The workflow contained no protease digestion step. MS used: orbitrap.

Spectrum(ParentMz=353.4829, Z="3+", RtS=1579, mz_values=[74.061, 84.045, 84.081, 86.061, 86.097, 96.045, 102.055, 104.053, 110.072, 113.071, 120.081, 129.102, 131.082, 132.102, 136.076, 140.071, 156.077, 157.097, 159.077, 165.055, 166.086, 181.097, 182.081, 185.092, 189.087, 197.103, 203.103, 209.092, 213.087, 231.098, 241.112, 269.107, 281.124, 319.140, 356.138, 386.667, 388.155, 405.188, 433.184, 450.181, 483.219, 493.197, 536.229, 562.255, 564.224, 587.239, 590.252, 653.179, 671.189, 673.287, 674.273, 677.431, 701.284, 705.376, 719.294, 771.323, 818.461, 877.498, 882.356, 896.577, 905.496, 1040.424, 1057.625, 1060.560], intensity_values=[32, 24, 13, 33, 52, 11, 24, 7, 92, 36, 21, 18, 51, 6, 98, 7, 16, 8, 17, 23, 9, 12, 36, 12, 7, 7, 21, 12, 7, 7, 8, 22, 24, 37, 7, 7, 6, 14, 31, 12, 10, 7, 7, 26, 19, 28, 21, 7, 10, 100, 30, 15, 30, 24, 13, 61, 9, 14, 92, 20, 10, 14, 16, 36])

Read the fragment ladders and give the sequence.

At charge 3+, a precursor m/z of 353.4829 gives a neutral mass of 1057.427 Da.

y series (read from the C-terminus; start 19.018, water plus a proton):
y1 182.081: +163.063 = Y
y2 319.140: +137.059 = H
y3 450.181: +131.041 = M
y4 587.239: +137.058 = H
y5 674.273: +87.034 = S
y6 771.323: +97.050 = P
Interval from the last y ion to the full peptide (MH+): 287.11 = possibly T + W (order not shown)

Putting the steps together: [287.11 Da]PSHMHY. This is not a full sequence.

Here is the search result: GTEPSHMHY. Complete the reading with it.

287.11 = GTE (calculated 287.112)
Its calculated mass is 1057.429 Da, and the precursor gives 1057.427.

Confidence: almost certain
What each peak is:
182.081 y1
319.140 y2
450.181 y3
587.239 y4
674.273 y5
771.323 y6
159.077 b2
882.356 y7-H2O
131.082 a2
356.138 internal SHM
493.197 internal SHMH
590.252 internal PSHMH
74.061 imm T
84.045 imm E-H2O
102.055 imm E
104.053 imm M
110.072 imm H
136.076 imm Y